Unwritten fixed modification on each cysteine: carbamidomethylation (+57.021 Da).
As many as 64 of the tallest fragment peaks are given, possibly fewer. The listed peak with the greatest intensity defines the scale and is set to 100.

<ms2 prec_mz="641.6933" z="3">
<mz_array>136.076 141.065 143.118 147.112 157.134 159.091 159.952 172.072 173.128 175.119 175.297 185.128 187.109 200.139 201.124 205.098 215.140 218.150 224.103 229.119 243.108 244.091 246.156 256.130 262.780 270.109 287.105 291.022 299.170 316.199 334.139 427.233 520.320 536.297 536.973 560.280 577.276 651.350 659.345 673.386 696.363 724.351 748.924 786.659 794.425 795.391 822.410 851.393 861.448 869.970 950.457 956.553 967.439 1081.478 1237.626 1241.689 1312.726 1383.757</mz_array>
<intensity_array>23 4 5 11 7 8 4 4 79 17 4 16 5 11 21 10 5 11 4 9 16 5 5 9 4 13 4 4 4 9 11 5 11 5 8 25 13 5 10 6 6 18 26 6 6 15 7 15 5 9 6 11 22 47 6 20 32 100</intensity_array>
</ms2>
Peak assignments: y1 (147.112) | y2 (218.150) | y9 (956.553) | y12 (1241.689) | y13 (1312.726) | y14 (1383.757) | y15^2+ (748.924) | y17^2+ (869.970) | b2 (185.128) | b3 (299.170) | b4 (427.233) | y2-H2O (200.139) | y2-NH3 (201.124) | a2 (157.134) | internal PAS (256.130)
Putative peptide: LANQIAAGEVVERPASVAK (very high, 99%)
Bonds covered: 9 of 18
Organism: Pseudomonas aeruginosa

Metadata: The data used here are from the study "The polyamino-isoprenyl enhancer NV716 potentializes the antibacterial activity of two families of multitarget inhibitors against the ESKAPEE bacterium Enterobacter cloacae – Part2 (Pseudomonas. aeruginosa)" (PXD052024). The sample analysed here came from Pseudomonas aeruginosa BWHPSA046. Sample details: strain: PAO1; material: total cell lysate; extract: streptavidin enrichment of desthiobiotin-clicked proteins. Peptides were produced with trypsin as the protease. Analysis was carried out on Q Exactive Plus. The peak lists were processed by MaxQuant, which moves fragments of known charge to their 1+ m/z.